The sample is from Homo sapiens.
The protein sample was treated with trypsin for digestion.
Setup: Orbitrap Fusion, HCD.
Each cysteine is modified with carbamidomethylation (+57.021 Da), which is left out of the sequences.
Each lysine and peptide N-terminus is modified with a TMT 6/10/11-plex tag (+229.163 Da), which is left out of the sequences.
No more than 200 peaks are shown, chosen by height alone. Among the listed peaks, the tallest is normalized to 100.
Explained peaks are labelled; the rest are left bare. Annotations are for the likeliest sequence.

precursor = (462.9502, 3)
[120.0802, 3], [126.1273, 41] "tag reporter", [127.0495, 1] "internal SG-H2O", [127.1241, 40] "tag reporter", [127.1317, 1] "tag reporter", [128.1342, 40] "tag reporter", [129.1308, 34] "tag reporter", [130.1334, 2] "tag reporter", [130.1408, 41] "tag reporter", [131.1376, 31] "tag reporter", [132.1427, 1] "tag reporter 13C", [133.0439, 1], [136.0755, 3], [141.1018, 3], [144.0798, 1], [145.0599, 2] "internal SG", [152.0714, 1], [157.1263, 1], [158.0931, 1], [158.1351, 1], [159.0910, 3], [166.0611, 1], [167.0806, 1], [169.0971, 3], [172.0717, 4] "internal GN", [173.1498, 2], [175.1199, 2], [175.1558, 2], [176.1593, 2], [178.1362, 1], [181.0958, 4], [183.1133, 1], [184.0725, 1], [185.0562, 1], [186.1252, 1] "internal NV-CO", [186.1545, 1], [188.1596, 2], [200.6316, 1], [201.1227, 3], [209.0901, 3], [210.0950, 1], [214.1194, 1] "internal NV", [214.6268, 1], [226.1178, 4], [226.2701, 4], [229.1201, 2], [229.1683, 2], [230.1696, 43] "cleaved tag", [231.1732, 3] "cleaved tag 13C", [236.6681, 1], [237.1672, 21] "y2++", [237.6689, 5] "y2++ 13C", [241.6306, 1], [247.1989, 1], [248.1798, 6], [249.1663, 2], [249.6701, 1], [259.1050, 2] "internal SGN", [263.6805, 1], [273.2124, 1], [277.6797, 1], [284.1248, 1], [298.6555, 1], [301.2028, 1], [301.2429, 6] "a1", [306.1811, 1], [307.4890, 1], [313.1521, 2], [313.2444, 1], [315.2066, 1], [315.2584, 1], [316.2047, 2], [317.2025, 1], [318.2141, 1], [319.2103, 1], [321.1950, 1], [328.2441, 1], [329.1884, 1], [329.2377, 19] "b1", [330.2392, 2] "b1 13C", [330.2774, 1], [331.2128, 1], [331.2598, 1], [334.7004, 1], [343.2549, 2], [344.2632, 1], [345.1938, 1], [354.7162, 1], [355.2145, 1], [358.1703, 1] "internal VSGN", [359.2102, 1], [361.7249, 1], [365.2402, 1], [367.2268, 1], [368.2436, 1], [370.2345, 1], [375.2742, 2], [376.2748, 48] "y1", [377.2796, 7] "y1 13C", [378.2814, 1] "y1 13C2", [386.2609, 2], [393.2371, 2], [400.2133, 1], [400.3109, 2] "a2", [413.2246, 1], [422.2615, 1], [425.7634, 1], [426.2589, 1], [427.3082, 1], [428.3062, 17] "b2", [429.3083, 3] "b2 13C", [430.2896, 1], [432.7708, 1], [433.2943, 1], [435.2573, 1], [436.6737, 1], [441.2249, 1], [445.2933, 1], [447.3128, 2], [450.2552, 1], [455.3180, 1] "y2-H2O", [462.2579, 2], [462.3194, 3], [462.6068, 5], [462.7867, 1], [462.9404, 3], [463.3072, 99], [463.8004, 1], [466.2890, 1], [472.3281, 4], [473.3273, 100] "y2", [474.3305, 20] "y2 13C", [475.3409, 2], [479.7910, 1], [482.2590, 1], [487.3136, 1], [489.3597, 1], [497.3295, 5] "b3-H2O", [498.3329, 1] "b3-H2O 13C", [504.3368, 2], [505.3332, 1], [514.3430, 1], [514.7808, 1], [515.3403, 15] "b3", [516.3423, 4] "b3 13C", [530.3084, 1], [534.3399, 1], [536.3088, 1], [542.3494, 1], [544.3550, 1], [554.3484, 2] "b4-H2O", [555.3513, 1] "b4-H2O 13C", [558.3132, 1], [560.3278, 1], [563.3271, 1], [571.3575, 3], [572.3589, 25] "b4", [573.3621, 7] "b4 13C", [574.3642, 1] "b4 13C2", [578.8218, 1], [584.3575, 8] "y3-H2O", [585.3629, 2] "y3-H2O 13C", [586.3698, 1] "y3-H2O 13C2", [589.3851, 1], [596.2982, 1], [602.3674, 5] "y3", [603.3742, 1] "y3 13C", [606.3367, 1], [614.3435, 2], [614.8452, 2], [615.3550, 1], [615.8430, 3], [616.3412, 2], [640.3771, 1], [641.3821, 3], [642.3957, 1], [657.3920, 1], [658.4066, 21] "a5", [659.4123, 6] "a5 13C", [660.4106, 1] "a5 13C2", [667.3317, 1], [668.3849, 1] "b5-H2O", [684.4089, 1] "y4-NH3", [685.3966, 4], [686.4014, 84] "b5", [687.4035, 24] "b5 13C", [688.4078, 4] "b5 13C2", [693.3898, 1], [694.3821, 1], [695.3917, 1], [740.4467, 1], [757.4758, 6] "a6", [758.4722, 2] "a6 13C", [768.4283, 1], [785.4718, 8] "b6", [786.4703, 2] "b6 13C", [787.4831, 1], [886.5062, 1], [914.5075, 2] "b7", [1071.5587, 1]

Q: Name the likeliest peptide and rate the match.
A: VVSGNVEPK (prob. 0.99)

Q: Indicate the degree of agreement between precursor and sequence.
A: The expected m/z is 462.9501, making the error +0.3 ppm.

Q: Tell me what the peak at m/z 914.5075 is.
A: The peak at m/z 914.5075 comes from b7, that is, the first 7 residues (VVSGNVE), charge 1+.

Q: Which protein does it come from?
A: Nucleosome-remodeling factor subunit BPTF (BPTF, Q12830), residues 1557 to 1565.

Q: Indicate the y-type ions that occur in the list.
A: y1, y2 and y3.